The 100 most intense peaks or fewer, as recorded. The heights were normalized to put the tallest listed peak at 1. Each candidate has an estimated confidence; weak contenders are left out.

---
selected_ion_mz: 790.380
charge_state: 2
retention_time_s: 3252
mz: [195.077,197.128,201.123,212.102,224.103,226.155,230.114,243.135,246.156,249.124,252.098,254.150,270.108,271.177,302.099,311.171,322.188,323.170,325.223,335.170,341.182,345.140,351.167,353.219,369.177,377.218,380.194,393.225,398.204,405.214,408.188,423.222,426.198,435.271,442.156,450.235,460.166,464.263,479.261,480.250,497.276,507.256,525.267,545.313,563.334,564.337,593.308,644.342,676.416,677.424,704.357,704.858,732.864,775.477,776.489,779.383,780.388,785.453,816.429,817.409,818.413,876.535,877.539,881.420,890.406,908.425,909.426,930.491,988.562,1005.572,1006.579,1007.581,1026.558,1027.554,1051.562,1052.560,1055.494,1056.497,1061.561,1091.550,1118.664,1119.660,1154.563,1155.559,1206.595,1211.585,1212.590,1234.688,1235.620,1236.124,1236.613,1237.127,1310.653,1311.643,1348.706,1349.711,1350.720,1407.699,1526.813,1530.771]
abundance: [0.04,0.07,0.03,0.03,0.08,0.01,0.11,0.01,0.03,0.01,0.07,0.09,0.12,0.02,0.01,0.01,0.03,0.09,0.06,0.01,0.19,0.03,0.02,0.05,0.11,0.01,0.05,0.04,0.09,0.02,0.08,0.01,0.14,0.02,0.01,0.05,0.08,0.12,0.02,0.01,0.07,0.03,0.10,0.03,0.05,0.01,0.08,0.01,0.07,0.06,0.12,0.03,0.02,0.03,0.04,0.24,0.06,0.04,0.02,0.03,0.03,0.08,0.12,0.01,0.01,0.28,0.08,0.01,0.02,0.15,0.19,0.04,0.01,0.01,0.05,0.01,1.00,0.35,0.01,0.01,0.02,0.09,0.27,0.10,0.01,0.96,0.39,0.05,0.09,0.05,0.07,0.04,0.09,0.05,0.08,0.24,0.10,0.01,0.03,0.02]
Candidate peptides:
1. N(deam)GPVGVFEWEAFAR [secure]
Modified residues: deamidation on N1
Calculated mass: 1578.7467 Da
From protein: Phosphoglycerate kinase 1 (PGK1, P00558)
Neutral mass: 1578.745 Da
Residues whose order the peaks leave open: A13-R14
Fragment annotation:
197.128,int(PV)
246.156,y2
252.098,b3-H2O
254.150,int(GPV)
270.108,b3
311.171,int(GPVG)
341.182,a4
351.167,b4-H2O
353.219,int(PVGV)
369.177,b4
393.225,y3
398.204,a5
408.188,b5-H2O
426.198,b5
464.263,y4
507.256,b6-H2O
525.267,b6
593.308,y5
704.357,y12²⁺
704.858,y12²⁺ 13C
732.864,y13²⁺
779.383,y6
780.388,y6 13C
908.425,y7
909.426,y7 13C
1055.494,y8
1056.497,y8 13C
1154.563,y9
1155.559,y9 13C
1211.585,y10
1212.590,y10 13C
1310.653,y11
1407.699,y12

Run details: Biological source: Homo sapiens. Sample details: run type: fraction series; material: cell lysate tryptic digest; method: 2D SCX-RP UHPLC-MS/MS, short gradients; fraction: SCX 10 mM salt step. Fragmentation was carried out by HCD.